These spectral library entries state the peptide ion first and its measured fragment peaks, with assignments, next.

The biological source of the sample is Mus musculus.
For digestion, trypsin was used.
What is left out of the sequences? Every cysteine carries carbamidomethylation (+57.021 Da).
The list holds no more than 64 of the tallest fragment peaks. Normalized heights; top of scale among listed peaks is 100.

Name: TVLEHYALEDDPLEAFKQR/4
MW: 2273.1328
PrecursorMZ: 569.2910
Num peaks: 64
101.071 13 immonium Q
102.055 9 immonium E
110.072 22 immonium H
120.081 25 immonium F
129.102 22
136.076 15 immonium Y
159.113 81
173.128 100 a2
175.119 12 y1
183.149 11
185.164 11
187.108 36
199.180 16
201.123 20 b2
213.159 12
215.138 7
243.133 11
258.107 15
263.139 17
267.108 8
303.176 6 y2
371.192 8
380.189 15
413.220 10
427.254 9
427.754 14
431.271 7 y3
469.762 8
470.261 9
494.781 31 y8 2+
526.304 15
543.742 7
575.837 10
578.341 13 y4
583.342 7
590.362 8
591.366 14
596.324 8
605.330 14
611.301 9 y15 3+
614.292 10
616.798 16
649.377 24 y5
673.341 20
692.011 9 y17 3+
718.411 23
724.385 29
729.878 16
730.868 8 y12 2+
778.419 39 y6
817.481 9
825.431 49
844.341 8
847.919 7 y14 2+
853.504 14
854.500 26
855.479 7
891.506 11 y7
938.515 30
988.563 17 y8
989.554 8
1051.599 28
1086.473 16
1150.673 10
Chance of being right: 99%